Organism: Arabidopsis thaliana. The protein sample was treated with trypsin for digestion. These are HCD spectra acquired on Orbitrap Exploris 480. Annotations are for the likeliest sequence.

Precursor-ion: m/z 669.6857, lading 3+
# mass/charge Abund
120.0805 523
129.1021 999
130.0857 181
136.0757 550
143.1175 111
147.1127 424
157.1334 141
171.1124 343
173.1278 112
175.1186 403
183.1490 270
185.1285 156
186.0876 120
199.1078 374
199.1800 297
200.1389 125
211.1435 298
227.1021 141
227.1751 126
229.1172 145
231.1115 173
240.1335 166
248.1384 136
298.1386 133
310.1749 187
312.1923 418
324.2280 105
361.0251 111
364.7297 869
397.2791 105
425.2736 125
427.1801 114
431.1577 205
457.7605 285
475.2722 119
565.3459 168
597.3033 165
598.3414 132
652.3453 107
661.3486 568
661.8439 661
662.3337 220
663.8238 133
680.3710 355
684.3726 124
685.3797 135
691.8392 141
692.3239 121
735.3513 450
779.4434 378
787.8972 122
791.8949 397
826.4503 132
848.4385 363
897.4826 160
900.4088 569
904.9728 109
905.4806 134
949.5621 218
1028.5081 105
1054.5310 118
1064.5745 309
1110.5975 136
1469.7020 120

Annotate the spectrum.
147.1127: y1 | 310.1749: y2 | 900.4088: y7 | 1028.5081: y8 | 691.8392: y12(2+) | 1469.7020: y13 | 735.3513: y13(2+) | 791.8949: y14(2+) | 848.4385: y15(2+) | 904.9728: y16(2+) | 199.1078: b2 | 312.1923: b3 | 425.2736: b4 | 129.1021: y1-H2O | 130.0857: y1-NH3 | 171.1124: a2 | 397.2791: a4 | 298.1386: PAE internal | 324.2280: PLI internal | 136.0757: imm(Y) | 905.4806: y16(2+) iso1

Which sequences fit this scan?
TPLIISGPAEKPSDQYYK
Match confidence: 0.99
Likely interfering peptide: QFDGLVDVYRK [z=2] - 565.3459: y4 | 680.3710: y5 | 779.4434: y6 | 1064.5745: y9